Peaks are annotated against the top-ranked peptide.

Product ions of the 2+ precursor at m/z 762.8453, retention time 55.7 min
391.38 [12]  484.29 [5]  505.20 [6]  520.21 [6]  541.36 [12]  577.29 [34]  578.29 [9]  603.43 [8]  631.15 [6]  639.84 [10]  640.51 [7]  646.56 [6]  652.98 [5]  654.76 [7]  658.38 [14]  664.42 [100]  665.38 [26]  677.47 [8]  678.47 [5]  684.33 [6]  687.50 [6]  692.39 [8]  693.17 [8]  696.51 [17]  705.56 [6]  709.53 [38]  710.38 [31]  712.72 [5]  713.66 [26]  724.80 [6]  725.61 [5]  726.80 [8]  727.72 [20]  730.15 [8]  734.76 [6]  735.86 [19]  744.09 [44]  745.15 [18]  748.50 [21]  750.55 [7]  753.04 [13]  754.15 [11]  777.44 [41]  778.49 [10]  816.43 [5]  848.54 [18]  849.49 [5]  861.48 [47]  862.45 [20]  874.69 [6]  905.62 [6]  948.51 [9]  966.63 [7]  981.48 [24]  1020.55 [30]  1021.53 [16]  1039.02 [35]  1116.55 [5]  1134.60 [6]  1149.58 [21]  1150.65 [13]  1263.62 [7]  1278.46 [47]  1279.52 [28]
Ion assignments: 391.38 = y3 +EDK | 577.29 = y4 +W | 664.42 = y5 +S | 777.44 = y6 +L | 848.54 = y7 +A | 1020.55 = y8 +D[+57.0215] | 1149.58 = y9 +E | 1278.46 = y10 +E | 639.84 = y10^2 | 713.66 = y11^2 +F | 505.20 = b4 | 677.47 = b5 +D[+57.0215] | 748.50 = b6 +A | 861.48 = b7 +L | 948.51 = b8 +S | 1134.60 = b9 +W | 1263.62 = b10 +E | 1116.55 = b9-18 | 578.29 = y4 iso1 | 665.38 = y5 iso1 | 778.49 = y6 iso1 | 849.49 = y7 iso1 | 862.45 = b7 iso1 | 1021.53 = y8 iso1 | 1150.65 = y9 iso1 | 1279.52 = y10 iso1
Assignment: VFEED[+57.0215]ALSWEDK (0.90)
PTMs: carbamidomethylation on D5 | Formula: C68H97N15O25 | Theoretical neutral mass: 1523.6780 Da | Bond coverage: 10 of 11 | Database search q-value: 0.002 | Species: Mus musculus | Order not fixed by the main ion series: D11-K12

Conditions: Derived from Mus musculus. Digestion of the proteins employed trypsin. Mass spectrometer LTQ Orbitrap, fragmentation CID. Expect fragment mass errors of up to 0.5 m/z.